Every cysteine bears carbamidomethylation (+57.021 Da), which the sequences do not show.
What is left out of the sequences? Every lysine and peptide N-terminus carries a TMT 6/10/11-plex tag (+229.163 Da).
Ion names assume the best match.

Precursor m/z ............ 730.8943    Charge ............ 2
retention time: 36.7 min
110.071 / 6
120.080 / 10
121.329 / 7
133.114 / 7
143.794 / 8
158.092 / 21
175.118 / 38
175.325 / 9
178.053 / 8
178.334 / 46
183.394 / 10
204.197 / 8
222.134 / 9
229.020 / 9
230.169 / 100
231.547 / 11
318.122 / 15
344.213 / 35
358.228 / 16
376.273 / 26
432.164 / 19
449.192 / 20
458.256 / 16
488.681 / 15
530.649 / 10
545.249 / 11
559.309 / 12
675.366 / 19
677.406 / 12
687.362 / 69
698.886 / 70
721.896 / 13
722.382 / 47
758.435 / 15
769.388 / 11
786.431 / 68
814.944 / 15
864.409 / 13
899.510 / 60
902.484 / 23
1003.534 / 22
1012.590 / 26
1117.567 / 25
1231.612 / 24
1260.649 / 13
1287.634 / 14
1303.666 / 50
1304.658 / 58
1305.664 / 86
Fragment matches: y1+ +R (175.118) | y3+ +NC (449.192) | y5+ +LI (675.366) | y7+ +QV (902.484) | y8+ +T (1003.534) | y9+ +N (1117.567) | b1+ +N (344.213) | b2+ +N (458.256) | b3+ +T (559.309) | b4+ +Q (687.362) | b5+ +V (786.431) | b6+ +L (899.510) | b7+ +I (1012.590) | y1-NH3+ (158.092) | y2-NH3+ (318.122) | y3-NH3+ (432.164) | y4-NH3+ (545.249) | a5+ (758.435) | prec-H2O++ (721.896) | prec-NH3++ (722.382) | whole tag (230.169)
Top hit: NNTQVLINCR
ID confidence: 0.99
Molecular formula: C57[13C]4H106N19[15N]O19S
Calculated monoisotopic mass: 1459.7768 Da
Source protein: Small nuclear ribonucleoprotein Sm D2 (SNRPD2, P62316)
Protein positions: 38-47
Organism: Homo sapiens
Residues the ladder does not order: N8-C9

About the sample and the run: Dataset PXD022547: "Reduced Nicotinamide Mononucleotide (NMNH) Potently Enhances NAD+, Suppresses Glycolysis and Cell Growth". The sample was taken from Homo sapiens. Digested with trypsin. Instrument: Orbitrap Fusion Lumos (fragmentation by HCD).